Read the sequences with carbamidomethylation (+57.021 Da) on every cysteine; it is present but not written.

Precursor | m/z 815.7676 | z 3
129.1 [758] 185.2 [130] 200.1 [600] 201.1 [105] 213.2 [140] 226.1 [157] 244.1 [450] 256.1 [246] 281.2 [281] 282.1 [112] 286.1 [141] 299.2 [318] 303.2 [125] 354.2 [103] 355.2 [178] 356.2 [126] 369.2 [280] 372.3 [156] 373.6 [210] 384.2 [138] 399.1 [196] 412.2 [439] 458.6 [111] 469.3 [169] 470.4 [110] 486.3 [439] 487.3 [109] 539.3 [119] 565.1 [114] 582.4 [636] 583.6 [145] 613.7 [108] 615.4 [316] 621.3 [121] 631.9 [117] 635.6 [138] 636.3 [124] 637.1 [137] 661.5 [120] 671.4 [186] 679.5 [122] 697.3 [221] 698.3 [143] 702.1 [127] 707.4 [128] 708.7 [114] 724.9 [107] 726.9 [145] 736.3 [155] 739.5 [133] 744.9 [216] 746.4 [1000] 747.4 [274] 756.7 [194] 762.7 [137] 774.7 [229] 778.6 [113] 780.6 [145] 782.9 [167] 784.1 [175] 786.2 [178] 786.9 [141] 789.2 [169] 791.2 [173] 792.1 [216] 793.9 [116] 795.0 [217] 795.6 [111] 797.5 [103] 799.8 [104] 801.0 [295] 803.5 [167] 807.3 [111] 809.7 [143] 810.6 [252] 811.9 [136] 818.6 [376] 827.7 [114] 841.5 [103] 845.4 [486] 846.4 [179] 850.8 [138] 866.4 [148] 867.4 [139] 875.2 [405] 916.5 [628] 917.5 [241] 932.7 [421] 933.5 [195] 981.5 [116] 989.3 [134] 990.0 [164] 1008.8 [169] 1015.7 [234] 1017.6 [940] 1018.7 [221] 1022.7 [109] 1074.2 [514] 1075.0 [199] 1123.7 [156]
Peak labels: y(2) +PK (244.1); y(3) +K (372.3); y(5) +GG (486.3); y(6) +E (615.4); y(7) +M (746.4); y(8) +V (845.4); y(9) +A (916.5); y(10) +V (1015.7); y(12) 2+ +SC (631.9); y(14) 2+ +TN (739.5); y(16) 2+ +GT (818.6); y(17) 2+ +L (875.2); y(18) 2+ +D (932.7); y(19) 2+ +I (989.3); y(20) 2+ +G (1017.6); y(21) 2+ +I (1074.2); y(22) 2+ +V (1123.7); b(2) +AK (200.1); b(3) +V (299.2); b(4) +I (412.2); b(5) +G (469.3); b(6) +I (582.4); b(16) 2+ (801.0); y(1)-H2O (129.1); y(3)-H2O (354.2); b(3)-H2O (281.2); b(7)-H2O (679.5); y(5) isotope (487.3); b(6) isotope (583.6); y(7) isotope (747.4); y(8) isotope (846.4); y(9) isotope (917.5)
Putative peptide: AKVIGIDLGTTNSCVAVMEGGKPK
Assignment confidence: near certain
Mods: only the fixed ones | Theoretical neutral mass: 2444.2767 Da | Cleavages seen: 17 of 23 | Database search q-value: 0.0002 | Measured neutral mass: 2444.281 Da | Order not shown by the fragments: A1-K2, G9-T10, T11-N12, S13-C14, P23-K24

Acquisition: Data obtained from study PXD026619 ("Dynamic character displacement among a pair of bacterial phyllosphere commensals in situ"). Species listed for the study: Rhizobium sp. Leaf68 and Sphingomonas sp. Leaf257. The peptides come from proteins digested with trypsin. Precursors were fragmented using HCD; instrument: Orbitrap Fusion. Fragments were measured at unit resolution, so match them within 0.5 m/z.